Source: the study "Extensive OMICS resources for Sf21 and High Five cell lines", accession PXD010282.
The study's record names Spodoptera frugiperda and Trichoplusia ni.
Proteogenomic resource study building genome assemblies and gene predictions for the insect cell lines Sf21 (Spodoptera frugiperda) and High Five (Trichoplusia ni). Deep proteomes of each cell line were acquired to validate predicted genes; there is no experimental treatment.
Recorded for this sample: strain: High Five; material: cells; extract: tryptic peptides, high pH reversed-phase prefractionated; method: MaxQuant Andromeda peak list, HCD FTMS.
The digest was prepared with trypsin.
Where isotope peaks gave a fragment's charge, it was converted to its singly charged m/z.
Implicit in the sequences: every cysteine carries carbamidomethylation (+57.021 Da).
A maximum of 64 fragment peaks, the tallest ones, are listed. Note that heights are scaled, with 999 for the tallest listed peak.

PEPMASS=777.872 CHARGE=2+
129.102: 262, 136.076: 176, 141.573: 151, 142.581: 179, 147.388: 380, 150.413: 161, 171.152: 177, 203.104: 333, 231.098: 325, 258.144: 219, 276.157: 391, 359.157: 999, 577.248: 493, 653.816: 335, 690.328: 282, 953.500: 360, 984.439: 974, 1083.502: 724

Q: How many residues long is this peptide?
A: Length: 13 residues.

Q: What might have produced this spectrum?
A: TEQIVYMIGEN[Deamidated]EK, confident, 99%

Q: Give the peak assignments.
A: 359.16 (b3) | 984.44 (y8) | 1083.50 (y9) | 577.25 (y5) | 276.16 (y2) | 653.82 (y11-H2O^2) | 203.10 (a2) | 231.10 (b2) | 690.33 (y6) | 129.10 (y1-H2O) | 258.14 (y2-H2O) | 136.08 (imm. Y)